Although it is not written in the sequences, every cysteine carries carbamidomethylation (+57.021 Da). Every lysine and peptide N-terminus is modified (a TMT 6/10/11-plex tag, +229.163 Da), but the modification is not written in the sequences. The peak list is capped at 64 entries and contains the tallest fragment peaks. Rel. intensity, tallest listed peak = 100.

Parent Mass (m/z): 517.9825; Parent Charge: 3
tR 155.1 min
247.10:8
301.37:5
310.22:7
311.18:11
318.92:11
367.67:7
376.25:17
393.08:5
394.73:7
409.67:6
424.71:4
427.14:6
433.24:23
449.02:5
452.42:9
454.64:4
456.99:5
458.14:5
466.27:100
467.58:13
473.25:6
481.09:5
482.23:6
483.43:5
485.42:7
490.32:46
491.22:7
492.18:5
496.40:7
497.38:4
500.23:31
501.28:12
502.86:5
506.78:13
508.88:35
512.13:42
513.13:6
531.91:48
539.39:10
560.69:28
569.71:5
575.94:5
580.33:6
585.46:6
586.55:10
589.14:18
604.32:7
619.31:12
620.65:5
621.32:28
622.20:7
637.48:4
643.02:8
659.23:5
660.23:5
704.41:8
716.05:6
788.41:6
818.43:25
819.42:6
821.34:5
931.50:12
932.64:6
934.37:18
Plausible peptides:
1) FLTINIMNK: 99%
PTMs: only the fixed ones | Molecular formula: C66[13C]8H124N14[15N]2O17S | Error: -0.2 ppm | Bond coverage: 4 of 8 | Taxon: Homo sapiens | Measured neutral mass: 1550.926 Da | Stretches of unproven order: F1-I4, M7-N8
Labelled peaks: 466.27 -> b6 2+; 531.91 -> y7 2+ or b7 2+; 490.32 -> y2 or b2; 512.13 -> parent-H2O 3+; 621.32 -> y3; 818.43 -> b5; 589.14 -> b8 2+; 376.25 -> y1; 931.50 -> b6; 311.18 -> y3 2+; 704.41 -> b4; 622.20 -> y3 iso1; 604.32 -> y3-NH3; 367.67 -> y4 2+; 819.42 -> b5 iso1; 932.64 -> b6 iso1; 424.71 -> y5 2+

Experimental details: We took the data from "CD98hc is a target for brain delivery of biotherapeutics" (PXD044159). The biological material was derived from Homo sapiens. Proteolysis: trypsin. Acquired on Orbitrap Fusion with CID. Fragment masses are of low resolution, good to about 0.5 m/z.